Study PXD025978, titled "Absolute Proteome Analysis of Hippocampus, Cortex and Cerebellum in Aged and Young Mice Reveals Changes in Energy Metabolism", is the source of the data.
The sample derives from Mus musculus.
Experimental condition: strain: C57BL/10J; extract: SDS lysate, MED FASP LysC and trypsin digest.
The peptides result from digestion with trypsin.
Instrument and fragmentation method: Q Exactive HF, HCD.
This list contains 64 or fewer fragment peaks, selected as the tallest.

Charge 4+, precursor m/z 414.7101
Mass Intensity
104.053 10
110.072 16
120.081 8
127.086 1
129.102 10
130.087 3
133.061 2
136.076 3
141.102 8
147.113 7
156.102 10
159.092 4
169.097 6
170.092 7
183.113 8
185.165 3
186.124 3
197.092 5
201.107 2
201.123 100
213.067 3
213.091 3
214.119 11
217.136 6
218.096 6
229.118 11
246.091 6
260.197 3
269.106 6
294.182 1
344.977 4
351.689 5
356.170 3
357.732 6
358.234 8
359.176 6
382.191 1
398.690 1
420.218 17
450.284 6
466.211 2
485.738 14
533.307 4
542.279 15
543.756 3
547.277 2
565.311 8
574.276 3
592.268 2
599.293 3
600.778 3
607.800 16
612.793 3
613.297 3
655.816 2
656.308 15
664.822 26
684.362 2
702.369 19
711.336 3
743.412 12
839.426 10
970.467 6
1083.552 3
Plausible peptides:
#1 DIVNMLMHHDRFK | 0.99
Mods: none
Chemical formula: C72H114N22O19S2
Calculated mass: 1654.8072 Da
Precursor error: +2.5 ppm
Matched intensity: 73%
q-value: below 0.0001
Observed mass: 1654.811 Da
Order taken from the database: D1-I2
Matched peaks:
imm M: 104.053
imm H: 110.072
imm F: 120.081
y1-18: 129.102
y1-17: 130.087
y1: 147.113
int. VN-28: 186.124
a2: 201.123
int. VN: 214.119
int. NM-28: 218.096
b2: 229.118
int. NM: 246.091
int. MH: 269.106
y2: 294.182
y5^2: 351.689
int. NML: 359.176
int. LMH: 382.191
y6^2: 420.218
y3: 450.284
y7^2: 485.738
y8^2: 542.279
y4: 565.311
y9-17^2: 599.293
y9^2: 607.800
y10-18^2: 655.816
y10-17^2: 656.308
y10^2: 664.822
y5-18: 684.362
y5: 702.369
y6: 839.426
y7: 970.467
y8: 1083.552